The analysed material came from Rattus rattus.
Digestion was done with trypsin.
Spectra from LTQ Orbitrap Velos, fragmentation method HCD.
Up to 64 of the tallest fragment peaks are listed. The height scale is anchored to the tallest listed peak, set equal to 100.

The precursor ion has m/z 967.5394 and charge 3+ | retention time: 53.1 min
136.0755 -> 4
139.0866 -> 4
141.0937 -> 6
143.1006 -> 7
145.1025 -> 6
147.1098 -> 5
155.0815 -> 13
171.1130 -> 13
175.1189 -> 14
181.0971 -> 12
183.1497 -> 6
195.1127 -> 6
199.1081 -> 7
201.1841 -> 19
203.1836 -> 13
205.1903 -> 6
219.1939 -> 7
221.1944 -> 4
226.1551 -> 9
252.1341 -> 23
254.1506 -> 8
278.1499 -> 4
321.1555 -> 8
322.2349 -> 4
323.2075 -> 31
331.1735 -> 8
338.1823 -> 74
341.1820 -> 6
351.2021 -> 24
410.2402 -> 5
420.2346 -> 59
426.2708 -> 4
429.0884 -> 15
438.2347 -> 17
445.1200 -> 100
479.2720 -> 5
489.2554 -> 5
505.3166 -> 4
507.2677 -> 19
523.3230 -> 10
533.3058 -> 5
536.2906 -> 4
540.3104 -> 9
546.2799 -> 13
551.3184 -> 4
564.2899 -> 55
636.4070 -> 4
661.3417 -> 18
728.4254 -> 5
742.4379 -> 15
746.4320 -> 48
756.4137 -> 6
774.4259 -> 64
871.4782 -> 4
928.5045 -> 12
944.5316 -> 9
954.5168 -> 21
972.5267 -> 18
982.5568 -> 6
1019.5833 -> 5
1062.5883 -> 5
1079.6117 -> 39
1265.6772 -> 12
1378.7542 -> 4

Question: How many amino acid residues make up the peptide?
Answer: It has 22 residues.

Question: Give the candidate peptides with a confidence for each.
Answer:
1. [+304.2054]-DSGPLPTPPGVSLLGEPPK[+304.2054]DYR, probability 0.99

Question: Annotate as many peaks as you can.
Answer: y1 = 175.1189, y2 = 338.1823, y5 = 982.5568, y6 = 1079.6117, y6²⁺ = 540.3104, y8 = 1265.6772, y9 = 1378.7542, y10²⁺ = 746.4320, b1 = 420.2346, b2 = 507.2677, b3 = 564.2899, b4 = 661.3417, b5 = 774.4259, b6 = 871.4782, b7 = 972.5267, y2-NH3 = 321.1555, y6-NH3 = 1062.5883, b2-H2O = 489.2554, b3-H2O = 546.2799, b5-H2O = 756.4137, b7-H2O = 954.5168, a2 = 479.2720, a3 = 536.2906, a7 = 944.5316, internal-GP = 155.0815, internal-LG = 171.1130, internal-PT-H2O = 181.0971, internal-PP = 195.1127, internal-PT = 199.1081, internal-PPG = 252.1341, internal-PGV = 254.1506, internal-PGVS = 341.1820, internal-PPGV = 351.2021, internal-PPGVS = 438.2347, internal-PPGVSL = 551.3184, internal-PPK[+304.2054]D = 742.4379, imm Y = 136.0755

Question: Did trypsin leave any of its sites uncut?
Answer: After K19; 1 in total.

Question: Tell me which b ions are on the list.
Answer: b1, b2, b3, b4, b5, b6 and b7.

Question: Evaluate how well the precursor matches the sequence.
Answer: The calculated m/z comes out at 967.5374, for an error of +2.0 ppm.

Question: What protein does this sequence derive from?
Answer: Ribonucleoprotein PTB-binding 1 (Raver1, Q5XI28, Rattus norvegicus), residues 488 to 509; the same sequence is also encoded elsewhere (other genes: 1).